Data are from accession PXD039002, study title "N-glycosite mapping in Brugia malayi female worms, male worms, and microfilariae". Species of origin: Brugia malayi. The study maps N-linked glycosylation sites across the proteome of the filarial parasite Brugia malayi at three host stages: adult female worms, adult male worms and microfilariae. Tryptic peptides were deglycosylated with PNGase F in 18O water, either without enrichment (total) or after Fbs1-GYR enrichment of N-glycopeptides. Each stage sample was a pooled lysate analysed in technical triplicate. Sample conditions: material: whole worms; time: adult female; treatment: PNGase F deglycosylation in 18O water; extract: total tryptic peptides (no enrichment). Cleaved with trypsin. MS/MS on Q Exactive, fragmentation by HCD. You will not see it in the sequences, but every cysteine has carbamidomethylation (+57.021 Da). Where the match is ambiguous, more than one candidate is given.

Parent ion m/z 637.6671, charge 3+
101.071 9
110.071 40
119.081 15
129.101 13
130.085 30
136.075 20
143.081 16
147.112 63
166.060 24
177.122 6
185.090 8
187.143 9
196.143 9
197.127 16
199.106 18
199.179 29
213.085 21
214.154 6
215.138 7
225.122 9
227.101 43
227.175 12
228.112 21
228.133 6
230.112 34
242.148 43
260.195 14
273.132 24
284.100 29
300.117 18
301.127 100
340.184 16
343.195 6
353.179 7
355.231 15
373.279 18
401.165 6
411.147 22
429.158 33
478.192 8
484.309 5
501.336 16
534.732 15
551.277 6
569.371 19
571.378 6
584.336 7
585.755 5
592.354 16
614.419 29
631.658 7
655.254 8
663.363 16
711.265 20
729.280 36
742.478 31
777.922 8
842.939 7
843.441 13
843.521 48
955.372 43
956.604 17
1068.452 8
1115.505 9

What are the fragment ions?
* 147.112 = y1
* 260.195 = y2
* 373.279 = y3
* 187.143 = y3^2+
* 501.336 = y4
* 614.419 = y5
* 742.478 = y6
* 843.521 = y7
* 956.604 = y8
* 301.127 = b2
* 729.280 = b6
* 955.372 = b8
* 478.192 = b8^2+
* 1068.452 = b9
* 534.732 = b9^2+
* 129.101 = y1-H2O
* 130.085 = y1-NH3
* 484.309 = y4-NH3
* 711.265 = b6-H2O
* 273.132 = a2
* 631.658 = prec-H2O^3+
* 185.090 = int(PD-CO)
* 197.127 = int(LT-H2O)
* 199.106 = int(EP-CO)
* 199.179 = int(LI-CO)
* 213.085 = int(PD)
* 214.154 = int(QL-CO)
* 215.138 = int(LT)
* 227.101 = int(EP)
* 227.175 = int(LI)
* 230.112 = int(TQ)
* 242.148 = int(QL)
* 300.117 = int(PDS)
* 340.184 = int(PEL)
* 343.195 = int(LTQ)
* 355.231 = int(LQL)
* 429.158 = int(PDSE)
* 655.254 = int(PDSEPE)
* 101.071 = immonium Q
* 110.071 = immonium H
* 136.075 = immonium Y

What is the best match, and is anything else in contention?
* YHPDSEPELTQLQLIK, probability 99%

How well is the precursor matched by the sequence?
Theoretical m/z 637.6668; mass error +0.5 ppm.

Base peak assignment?
The ion observed at m/z 301.127 is b2. It represents the first 2 residues (YH), charge 1+.

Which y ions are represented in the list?
y1, y2, y3, y4, y5, y6, y7 and y8.

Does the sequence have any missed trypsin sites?
None were missed.